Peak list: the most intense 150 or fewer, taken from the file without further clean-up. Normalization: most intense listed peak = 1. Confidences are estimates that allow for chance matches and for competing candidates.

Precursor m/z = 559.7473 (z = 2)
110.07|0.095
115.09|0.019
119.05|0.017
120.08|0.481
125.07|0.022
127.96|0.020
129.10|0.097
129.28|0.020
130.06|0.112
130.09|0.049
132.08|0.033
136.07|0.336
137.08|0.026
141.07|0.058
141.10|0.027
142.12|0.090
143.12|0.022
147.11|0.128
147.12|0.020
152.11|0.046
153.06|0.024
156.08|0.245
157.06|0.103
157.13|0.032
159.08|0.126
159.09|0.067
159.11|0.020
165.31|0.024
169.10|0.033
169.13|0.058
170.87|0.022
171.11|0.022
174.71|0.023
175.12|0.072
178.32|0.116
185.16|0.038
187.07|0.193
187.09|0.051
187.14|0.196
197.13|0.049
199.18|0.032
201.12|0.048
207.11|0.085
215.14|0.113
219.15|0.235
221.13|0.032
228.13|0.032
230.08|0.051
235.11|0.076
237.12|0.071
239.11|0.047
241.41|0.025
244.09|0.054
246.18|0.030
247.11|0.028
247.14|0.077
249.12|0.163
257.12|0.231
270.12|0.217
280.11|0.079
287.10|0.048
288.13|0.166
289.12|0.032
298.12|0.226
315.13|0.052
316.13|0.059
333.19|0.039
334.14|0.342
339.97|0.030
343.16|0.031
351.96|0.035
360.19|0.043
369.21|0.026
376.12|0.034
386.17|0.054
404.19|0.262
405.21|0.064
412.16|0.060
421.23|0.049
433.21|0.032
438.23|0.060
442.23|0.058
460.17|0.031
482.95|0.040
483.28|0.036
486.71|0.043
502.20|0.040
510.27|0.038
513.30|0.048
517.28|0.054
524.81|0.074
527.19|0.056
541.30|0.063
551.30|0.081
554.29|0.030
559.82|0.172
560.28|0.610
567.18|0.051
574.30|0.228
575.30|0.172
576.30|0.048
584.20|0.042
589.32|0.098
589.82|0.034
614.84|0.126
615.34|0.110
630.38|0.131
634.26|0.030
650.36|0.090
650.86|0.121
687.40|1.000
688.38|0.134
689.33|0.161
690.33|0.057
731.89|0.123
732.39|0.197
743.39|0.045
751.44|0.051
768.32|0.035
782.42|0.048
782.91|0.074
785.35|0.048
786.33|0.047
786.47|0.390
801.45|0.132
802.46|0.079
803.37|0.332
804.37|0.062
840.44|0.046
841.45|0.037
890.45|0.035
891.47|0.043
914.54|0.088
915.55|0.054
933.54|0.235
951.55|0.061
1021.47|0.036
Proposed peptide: EWNDGLFTH
Estimated probability: 99%
Molecular formula: C51H67N13O16
Matched intensity: 25%
Cleavages seen: 7 of 8
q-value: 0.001
Termini: one end was not made by the enzyme
Residues the ladder does not order: E1-W2
Identified fragments:
imm H	110.07
imm F	120.08
y(1)	156.08
imm W	159.09
y(2)-H2O	239.11
y(2)	257.12
internal NDG	287.10
a(2)	288.13
b(2)-H2O	298.12
b(2)	316.13
y(3)	404.19
b(3)-H2O	412.16
internal DGLF	433.21
y(8)-NH3²⁺	486.71
y(4)	517.28
b(4)-H2O	527.19
y(5)	574.30
y(5) isotope	575.30
y(5) 2nd isotope	576.30
b(5)-H2O	584.20
y(6)	689.33
y(7)-H2O	785.35
y(7)-NH3	786.33
y(7)	803.37
y(7) isotope	804.37

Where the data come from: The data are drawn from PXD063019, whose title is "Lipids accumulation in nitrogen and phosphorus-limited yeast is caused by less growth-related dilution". Species in the dataset: Yarrowia lipolytica and Rhodotorula toruloides. Conditions of this sample: strain: IFO0880; material: cells; method: label-free data-dependent acquisition, Orbitrap Fusion Lumos. Digestion protease: trypsin. Fragmentation was done with HCD.